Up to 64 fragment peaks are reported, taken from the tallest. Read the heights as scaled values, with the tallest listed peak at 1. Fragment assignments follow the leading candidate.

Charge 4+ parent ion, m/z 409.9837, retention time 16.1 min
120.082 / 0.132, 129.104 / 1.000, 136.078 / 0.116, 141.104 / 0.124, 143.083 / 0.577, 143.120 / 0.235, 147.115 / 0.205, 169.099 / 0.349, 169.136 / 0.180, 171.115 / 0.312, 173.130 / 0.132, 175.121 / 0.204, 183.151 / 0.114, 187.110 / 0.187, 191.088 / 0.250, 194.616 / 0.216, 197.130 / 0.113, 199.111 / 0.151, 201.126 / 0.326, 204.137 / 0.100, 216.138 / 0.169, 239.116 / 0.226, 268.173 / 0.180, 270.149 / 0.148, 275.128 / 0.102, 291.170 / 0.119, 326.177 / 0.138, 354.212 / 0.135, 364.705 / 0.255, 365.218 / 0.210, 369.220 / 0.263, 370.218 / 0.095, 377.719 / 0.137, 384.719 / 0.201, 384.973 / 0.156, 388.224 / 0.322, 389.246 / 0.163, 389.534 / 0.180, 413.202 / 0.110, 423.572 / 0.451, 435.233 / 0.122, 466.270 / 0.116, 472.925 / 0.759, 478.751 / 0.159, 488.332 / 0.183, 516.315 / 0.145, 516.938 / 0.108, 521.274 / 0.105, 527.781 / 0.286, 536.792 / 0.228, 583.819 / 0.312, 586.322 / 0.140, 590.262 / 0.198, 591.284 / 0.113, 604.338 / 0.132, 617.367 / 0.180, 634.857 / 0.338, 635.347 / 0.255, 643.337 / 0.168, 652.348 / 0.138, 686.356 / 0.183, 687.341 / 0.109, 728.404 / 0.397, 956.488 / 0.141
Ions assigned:
y1 +K 147.12
y2 +G 204.14
y3 +S 291.17
y4 +P 388.22
y4++ 194.62
y5 +K 516.32
y7 +PD 728.40
y7++ 364.71
y10++ +ESK 536.79
y11++ +V 586.32
y12++ +P 634.86
y12+++ 423.57
y15++++ +PAV 384.72
b2 +TP 199.11
b3 +A 270.15
b4 +V 369.22
b5 +P 466.27
y1-H2O 129.10
y2-NH3 187.11
y4-H2O 370.22
y10-H2O++ 527.78
a2 171.12
int(PVE) 326.18
y15++++ isotope 384.97
Shortlist:
- TPAVPVESKPDKPSGK (firm)
Elemental formula: C72H121N19O24
Calculated mass: 1635.8832 Da
Precursor mass error: +13.7 ppm
Share of listed intensity explained: 43%
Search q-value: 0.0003
Protein: Calpastatin (CAST, P20810)
Protein positions: 135-150
Measured neutral mass: 1635.906 Da
Specificity: one end was not made by the enzyme

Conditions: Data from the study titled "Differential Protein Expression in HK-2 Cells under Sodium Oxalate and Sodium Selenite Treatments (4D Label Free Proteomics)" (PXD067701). Origin (species): Homo sapiens. Conditions of this sample: strain: HK-2; material: cells; treatment: sodium oxalate. Protein cleavage by trypsin. The instrument in this experiment was Q Exactive; ions were fragmented by HCD.